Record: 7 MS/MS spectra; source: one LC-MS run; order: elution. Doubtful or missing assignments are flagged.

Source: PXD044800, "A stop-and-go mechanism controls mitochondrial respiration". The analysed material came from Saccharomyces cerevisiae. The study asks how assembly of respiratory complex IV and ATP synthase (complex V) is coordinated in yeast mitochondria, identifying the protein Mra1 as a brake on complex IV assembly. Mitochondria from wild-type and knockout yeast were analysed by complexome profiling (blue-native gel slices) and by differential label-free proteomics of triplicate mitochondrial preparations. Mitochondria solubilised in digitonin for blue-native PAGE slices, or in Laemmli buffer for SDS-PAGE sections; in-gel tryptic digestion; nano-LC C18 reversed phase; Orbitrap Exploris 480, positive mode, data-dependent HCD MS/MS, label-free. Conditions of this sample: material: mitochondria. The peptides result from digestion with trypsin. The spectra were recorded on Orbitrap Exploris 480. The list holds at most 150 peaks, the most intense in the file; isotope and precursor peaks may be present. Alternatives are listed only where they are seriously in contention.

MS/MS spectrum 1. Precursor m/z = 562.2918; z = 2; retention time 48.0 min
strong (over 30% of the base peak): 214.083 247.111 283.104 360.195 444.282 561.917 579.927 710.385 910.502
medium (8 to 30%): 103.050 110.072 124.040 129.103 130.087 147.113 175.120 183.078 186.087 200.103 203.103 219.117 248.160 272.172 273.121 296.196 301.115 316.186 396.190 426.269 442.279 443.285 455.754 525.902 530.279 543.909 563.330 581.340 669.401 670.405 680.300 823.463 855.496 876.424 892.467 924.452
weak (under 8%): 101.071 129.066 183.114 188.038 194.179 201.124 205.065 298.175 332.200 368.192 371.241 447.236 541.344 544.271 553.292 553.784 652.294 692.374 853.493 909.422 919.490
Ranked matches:
#1 [Formyl]-GQSLEHPVTK	90%
Mods: formylation on the N-terminus; Calculated monoisotopic mass: 1122.5669 Da; Precursor error: +1.9 ppm; Matched intensity: 42%; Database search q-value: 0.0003; Neutral mass: 1122.569 Da
What each peak is:
147.113  y(1) +K
248.160  y(2) +T
444.282  y(4) +PV
581.340  y(5) +H
710.385  y(6) +E
823.463  y(7) +L
910.502  y(8) +S
455.754  y(8)++
214.083  b(2) +[Formyl]-GQ
301.115  b(3) +S
680.300  b(6) +LEH
876.424  b(8) +PV
129.103  y(1)-H2O
130.087  y(1)-NH3
426.269  y(4)-H2O
692.374  y(6)-H2O
447.236  y(8)-NH3++
283.104  b(3)-H2O
396.190  b(4)-H2O
186.087  a(2)
273.121  a(3)
553.784  p-NH3++
183.114  int(SL-H2O)
201.124  int(SL)
298.175  int(PVT)
101.071  imm Q
110.072  imm H

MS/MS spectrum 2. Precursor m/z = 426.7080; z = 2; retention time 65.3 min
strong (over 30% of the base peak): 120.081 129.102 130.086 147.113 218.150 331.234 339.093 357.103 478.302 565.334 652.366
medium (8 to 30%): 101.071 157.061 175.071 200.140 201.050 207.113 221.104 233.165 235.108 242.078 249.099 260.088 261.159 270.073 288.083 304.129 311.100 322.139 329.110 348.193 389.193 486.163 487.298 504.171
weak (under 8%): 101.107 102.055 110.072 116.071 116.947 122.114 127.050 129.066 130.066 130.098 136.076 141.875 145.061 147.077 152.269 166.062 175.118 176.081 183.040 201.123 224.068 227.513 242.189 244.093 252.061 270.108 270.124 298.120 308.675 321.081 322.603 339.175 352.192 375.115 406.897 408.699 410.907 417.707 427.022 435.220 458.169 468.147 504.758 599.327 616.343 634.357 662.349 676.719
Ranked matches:
#1 [Formyl]-GDSSFIAK	90%
Mods: formylation on the N-terminus; Calculated monoisotopic mass: 851.4025 Da; Precursor error: -1.2 ppm; Matched intensity: 71%; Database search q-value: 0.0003; Neutral mass: 851.401 Da
What each peak is:
147.113  y(1) +K
218.150  y(2) +A
331.234  y(3) +I
478.302  y(4) +F
565.334  y(5) +S
652.366  y(6) +S
201.050  b(2) +[Formyl]-GD
288.083  b(3) +S
375.115  b(4) +S
129.102  y(1)-H2O
130.086  y(1)-NH3
200.140  y(2)-H2O
201.123  y(2)-NH3
634.357  y(6)-H2O
183.040  b(2)-H2O
270.073  b(3)-H2O
357.103  b(4)-H2O
504.171  b(5)-H2O
260.088  a(3)
417.707  p-H2O++
147.077  int(SS-CO)
157.061  int(SS-H2O)
175.071  int(SS)
207.113  int(SF-CO)
233.165  int(FI-CO)
235.108  int(SF)
261.159  int(FI)
304.129  int(SSF-H2O)
322.139  int(SSF)
348.193  int(SFI)
435.220  int(SSFI)
101.107  imm K
120.081  imm F

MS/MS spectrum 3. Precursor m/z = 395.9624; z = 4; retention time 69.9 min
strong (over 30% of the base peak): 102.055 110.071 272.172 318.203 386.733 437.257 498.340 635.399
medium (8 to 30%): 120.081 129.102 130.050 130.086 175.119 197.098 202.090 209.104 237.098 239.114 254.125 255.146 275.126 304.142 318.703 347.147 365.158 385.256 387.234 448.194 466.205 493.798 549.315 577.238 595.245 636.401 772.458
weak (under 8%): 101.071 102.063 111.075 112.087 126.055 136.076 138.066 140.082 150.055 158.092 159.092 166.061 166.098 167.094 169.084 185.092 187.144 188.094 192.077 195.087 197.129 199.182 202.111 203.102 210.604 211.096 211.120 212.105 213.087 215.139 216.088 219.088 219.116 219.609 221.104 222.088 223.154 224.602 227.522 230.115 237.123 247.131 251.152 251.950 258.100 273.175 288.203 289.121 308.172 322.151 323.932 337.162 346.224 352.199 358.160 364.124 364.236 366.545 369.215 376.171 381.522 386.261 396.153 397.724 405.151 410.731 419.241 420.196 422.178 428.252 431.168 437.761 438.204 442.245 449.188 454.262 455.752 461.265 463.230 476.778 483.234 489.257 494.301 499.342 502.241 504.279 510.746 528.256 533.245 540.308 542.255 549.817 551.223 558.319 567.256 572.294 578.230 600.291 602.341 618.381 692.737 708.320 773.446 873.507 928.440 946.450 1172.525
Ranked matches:
#1 [Formyl]-AHQTELTHHLLPR	90%
Mods: formylation on the N-terminus; Calculated monoisotopic mass: 1579.8219 Da; Precursor error: -0.9 ppm; Matched intensity: 74%; Neutral mass: 1579.820 Da
What each peak is:
175.119  y(1) +R
272.172  y(2) +P
385.256  y(3) +L
498.340  y(4) +L
635.399  y(5) +H
318.203  y(5)++
772.458  y(6) +H
386.733  y(6)++
873.507  y(7) +T
437.257  y(7)++
493.798  y(8)++ +L
558.319  y(9)++ +E
237.098  b(2) +[Formyl]-AH
365.158  b(3) +Q
466.205  b(4) +T
595.245  b(5) +E
542.255  b(9)++
158.092  y(1)-NH3
255.146  y(2)-NH3
428.252  y(7)-H2O++
549.315  y(9)-H2O++
219.088  b(2)-H2O
347.147  b(3)-H2O
448.194  b(4)-H2O
224.602  b(4)-H2O++
577.238  b(5)-H2O
289.121  b(5)-H2O++
533.245  b(9)-H2O++
209.104  a(2)
337.162  a(3)
567.256  a(5)
187.144  int(LT-CO)
197.129  int(LT-H2O)
211.120  int(TH-CO)
212.105  int(QT-H2O)
215.139  int(LT)
221.104  int(TH-H2O)
223.154  int(HL-CO)
230.115  int(QT)
239.114  int(TH)
247.131  int(HH-CO)
251.152  int(HL)
275.126  int(HH)
352.199  int(LTH)
358.160  int(THH-H2O)
364.236  int(HLL)
376.171  int(THH)
489.257  int(LTHH)
101.071  imm Q
102.055  imm E
110.071  imm H
112.087  imm R-NH3
111.075  imm H M+1
273.175  y(2) M+1
318.703  y(5)++ M+1
386.261  y(3) M+1
387.234  y(6)++ M+1
437.761  y(7)++ M+1
494.301  y(8)++ M+1
499.342  y(4) M+1
549.817  y(9)-H2O++ M+1
636.401  y(5) M+1

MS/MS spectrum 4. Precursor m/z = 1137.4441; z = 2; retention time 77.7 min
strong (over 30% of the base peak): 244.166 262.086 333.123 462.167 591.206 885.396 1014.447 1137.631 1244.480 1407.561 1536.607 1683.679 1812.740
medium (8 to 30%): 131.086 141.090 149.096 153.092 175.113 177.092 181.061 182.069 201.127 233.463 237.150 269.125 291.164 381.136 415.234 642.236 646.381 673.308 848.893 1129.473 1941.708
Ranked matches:
#1 NM[Oxidation]AEEFEYDDEPDEQ[Deamidated]GNPK	80%
Neutral mass: 2272.874 Da
What each peak is:
244.166  y(2) +PK
415.234  y(4) +GN
673.308  y(6) +EQ[Deamidated]
885.396  y(8) +PD
1014.447  y(9) +E
1129.473  y(10) +D
1244.480  y(11) +D
1407.561  y(12) +Y
1536.607  y(13) +E
1683.679  y(14) +F
1812.740  y(15) +E
262.086  b(2) +NM[Oxidation]
333.123  b(3) +A
462.167  b(4) +E
591.206  b(5) +E
269.125  b(3)-CH4SO
642.236  int(PDEQ[Deamidated]GN)

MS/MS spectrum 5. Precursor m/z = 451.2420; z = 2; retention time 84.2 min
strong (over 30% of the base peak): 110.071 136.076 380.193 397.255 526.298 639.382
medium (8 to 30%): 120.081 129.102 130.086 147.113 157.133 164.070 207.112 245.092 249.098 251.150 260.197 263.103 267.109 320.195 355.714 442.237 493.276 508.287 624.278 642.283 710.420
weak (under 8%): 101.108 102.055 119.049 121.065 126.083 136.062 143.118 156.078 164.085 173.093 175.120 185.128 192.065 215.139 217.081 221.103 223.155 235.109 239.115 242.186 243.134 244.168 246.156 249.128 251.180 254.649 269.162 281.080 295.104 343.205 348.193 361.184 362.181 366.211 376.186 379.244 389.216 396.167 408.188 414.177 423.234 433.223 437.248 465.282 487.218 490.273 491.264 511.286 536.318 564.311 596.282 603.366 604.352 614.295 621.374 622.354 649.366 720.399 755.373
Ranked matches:
#1 [Formyl]-YALEHLK	85%
Mods: formylation on the N-terminus; Calculated monoisotopic mass: 900.4705 Da; Precursor error: -1.2 ppm; Matched intensity: 87%; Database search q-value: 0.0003; Neutral mass: 900.469 Da
What each peak is:
147.113  y(1) +K
260.197  y(2) +L
397.255  y(3) +H
526.298  y(4) +E
639.382  y(5) +L
320.195  y(5)++
710.420  y(6) +A
355.714  y(6)++
192.065  b(1) +[Formyl]-Y
263.103  b(2) +A
376.186  b(3) +L
642.283  b(5) +EH
755.373  b(6) +L
129.102  y(1)-H2O
130.086  y(1)-NH3
242.186  y(2)-H2O
379.244  y(3)-H2O
508.287  y(4)-H2O
254.649  y(4)-H2O++
621.374  y(5)-H2O
622.354  y(5)-NH3
245.092  b(2)-H2O
487.218  b(4)-H2O
624.278  b(5)-H2O
164.070  a(1)
235.109  a(2)
348.193  a(3)
614.295  a(5)
442.237  p-H2O++
157.133  int(AL-CO)
185.128  int(AL)
215.139  int(LE-CO)
223.155  int(HL-CO)
239.115  int(EH-CO)
243.134  int(LE)
249.098  int(EH-H2O)
251.150  int(HL)
267.109  int(EH)
362.181  int(LEH-H2O)
380.193  int(LEH)
493.276  int(LEHL)
101.108  imm K
102.055  imm E
110.071  imm H
136.076  imm Y

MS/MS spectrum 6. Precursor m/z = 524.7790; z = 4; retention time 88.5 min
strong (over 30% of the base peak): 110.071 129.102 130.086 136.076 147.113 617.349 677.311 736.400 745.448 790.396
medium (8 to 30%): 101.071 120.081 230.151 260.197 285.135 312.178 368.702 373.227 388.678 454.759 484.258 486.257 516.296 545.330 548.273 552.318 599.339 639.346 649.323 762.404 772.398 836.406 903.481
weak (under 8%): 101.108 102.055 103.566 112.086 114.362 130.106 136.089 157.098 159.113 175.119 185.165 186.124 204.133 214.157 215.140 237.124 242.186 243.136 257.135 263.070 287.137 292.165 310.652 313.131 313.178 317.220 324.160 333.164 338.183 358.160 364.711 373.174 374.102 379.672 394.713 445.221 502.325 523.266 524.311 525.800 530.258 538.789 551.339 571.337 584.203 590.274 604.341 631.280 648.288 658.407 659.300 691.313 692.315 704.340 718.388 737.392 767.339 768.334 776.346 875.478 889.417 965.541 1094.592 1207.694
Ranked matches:
#1 [Formyl]-FHPTHQIIETKPSTLYR	60%
#2 FHPT[Formyl]HQIIETKPSTLYR	10%
Same sequence; the site is what is uncertain.
Neutral mass: 2095.087 Da
What each peak is for the first candidate:
175.119  y(1) +R
338.183  y(2) +Y
552.318  y(4) +TL
639.346  y(5) +S
736.400  y(6) +P
368.702  y(6)++
965.541  y(8) +TK
1094.592  y(9) +E
604.341  y(10)++ +I
313.131  b(2) +[Formyl]-FH
648.288  b(5) +PTH
776.346  b(6) +Q
388.678  b(6)++
889.417  b(7) +I
445.221  b(7)++
718.388  y(6)-H2O
538.789  y(9)-H2O++
379.672  b(6)-H2O++
285.135  a(2)
101.071  imm Q
101.108  imm K
102.055  imm E
110.071  imm H
112.086  imm R-NH3
120.081  imm F
136.076  imm Y

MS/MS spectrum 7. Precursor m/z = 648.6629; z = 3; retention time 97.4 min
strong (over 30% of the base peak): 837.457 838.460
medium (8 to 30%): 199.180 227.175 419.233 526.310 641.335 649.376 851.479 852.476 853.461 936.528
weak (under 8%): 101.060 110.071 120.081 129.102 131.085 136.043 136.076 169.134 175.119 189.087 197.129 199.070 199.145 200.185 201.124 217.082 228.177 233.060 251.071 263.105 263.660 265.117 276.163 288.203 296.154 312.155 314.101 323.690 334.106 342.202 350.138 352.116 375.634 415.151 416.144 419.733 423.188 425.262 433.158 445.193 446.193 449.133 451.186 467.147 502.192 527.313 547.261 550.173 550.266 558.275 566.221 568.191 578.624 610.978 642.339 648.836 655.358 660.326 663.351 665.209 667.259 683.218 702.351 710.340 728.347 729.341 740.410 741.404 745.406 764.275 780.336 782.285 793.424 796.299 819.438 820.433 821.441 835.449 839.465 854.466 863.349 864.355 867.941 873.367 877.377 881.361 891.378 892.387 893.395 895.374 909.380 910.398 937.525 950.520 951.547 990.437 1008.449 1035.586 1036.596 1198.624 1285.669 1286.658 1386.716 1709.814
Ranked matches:
#1 LLDTDTSM[Dioxidation]VVPVDTHIR	90%
Mods: dioxidation on M8; Calculated monoisotopic mass: 1942.9670 Da; Precursor error: -0.1 ppm; Matched intensity: 71%; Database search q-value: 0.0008; Neutral mass: 1942.967 Da
What each peak is:
175.119  y(1) +R
288.203  y(2) +I
425.262  y(3) +H
526.310  y(4) +T
263.660  y(4)++
641.335  y(5) +D
740.410  y(6) +V
837.457  y(7) +P
419.233  y(7)++
936.528  y(8) +V
1035.586  y(9) +V
1198.624  y(10) +M[Dioxidation]
1285.669  y(11) +S
1386.716  y(12) +T
227.175  b(2) +LL
342.202  b(3) +D
558.275  b(5) +TD
909.380  b(8) +TSM[Dioxidation]
1008.449  b(9) +V
819.438  y(7)-H2O
820.433  y(7)-NH3
728.347  b(7)-H2O
891.378  b(8)-H2O
990.437  b(9)-H2O
199.180  a(2)
169.134  int(VP-CO)
189.087  int(TS)
197.129  int(VP)
199.070  int(DT-H2O)
199.145  int(VV)
217.082  int(DT)
233.060  int(SM[Dioxidation]-H2O)
251.071  int(SM[Dioxidation])
263.105  int(M[Dioxidation]V)
312.155  int(PVD)
334.106  int(TSM[Dioxidation]-H2O)
350.138  int(SM[Dioxidation]V)
352.116  int(TSM[Dioxidation])
433.158  int(DTDT)
445.193  int(LDTD)
451.186  int(TSM[Dioxidation]V)
467.147  int(DTSM[Dioxidation])
550.266  int(PVDTH)
663.351  int(PVDTHI)
110.071  imm H
200.185  a(2) M+1
228.177  b(2) M+1
419.733  y(7)++ M+1
527.313  y(4) M+1
642.339  y(5) M+1
821.441  y(7)-NH3 M+1
838.460  y(7) M+1
839.465  y(7) M+2
892.387  b(8)-H2O M+1
893.395  b(8)-H2O M+2
937.525  y(8) M+1
1036.596  y(9) M+1